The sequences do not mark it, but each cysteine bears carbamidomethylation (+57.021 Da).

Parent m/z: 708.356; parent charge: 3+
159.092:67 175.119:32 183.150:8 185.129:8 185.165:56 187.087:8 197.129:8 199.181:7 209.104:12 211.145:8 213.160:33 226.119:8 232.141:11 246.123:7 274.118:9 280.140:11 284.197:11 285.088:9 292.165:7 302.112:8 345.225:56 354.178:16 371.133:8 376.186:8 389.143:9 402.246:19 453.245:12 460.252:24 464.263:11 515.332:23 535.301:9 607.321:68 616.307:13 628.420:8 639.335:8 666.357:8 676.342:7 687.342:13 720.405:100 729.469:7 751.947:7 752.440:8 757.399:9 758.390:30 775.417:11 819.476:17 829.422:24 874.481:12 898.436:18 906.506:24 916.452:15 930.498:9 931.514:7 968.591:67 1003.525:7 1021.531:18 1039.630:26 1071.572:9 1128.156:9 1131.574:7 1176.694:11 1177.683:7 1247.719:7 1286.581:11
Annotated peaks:
- y1, 175.119
- y2, 232.141
- y3, 345.225
- y4, 460.252
- y5, 607.321
- y6, 720.405
- y7, 819.476
- y8, 906.506
- y9, 1021.531
- b5, 616.307
- b6, 687.342
- b7, 758.390
- b8, 829.422
- b9, 916.452
- y9-18, 1003.525
- b9-18, 898.436
- b12-18, 1286.581
- int. PQ, 226.119
- int. SW-28, 246.123
- int. SW, 274.118
- int. WD, 302.112
- int. PQQ, 354.178
- int. SWD-18, 371.133
- int. IFD, 376.186
- int. SWD, 389.143
- int. PQQV, 453.245
- imm. W, 159.092
ID: YPQQVAAASWDSVIFDIGR
Reliability: 0.99
Chemical formula: C97H143N25O29
Matched intensity: 56%
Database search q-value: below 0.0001
Source protein: Proteasome accessory factor PafA2 (FRAAL2870, Q0RLU0)
Species: Frankia alni
Measured neutral mass: 2122.046 Da
Further peaks fit a co-eluting peptide: VIMQDFTGVPCVVDLAAMR [z=3] - b2 213.160, y6 676.342, y7 775.417, y8 874.481, y10 1131.574

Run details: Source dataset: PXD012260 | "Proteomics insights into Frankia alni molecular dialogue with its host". Sample organism: Frankia alni ACN14a. Sample details: strain: ACN14a. Cleavage enzyme: trypsin. Spectra from Q Exactive.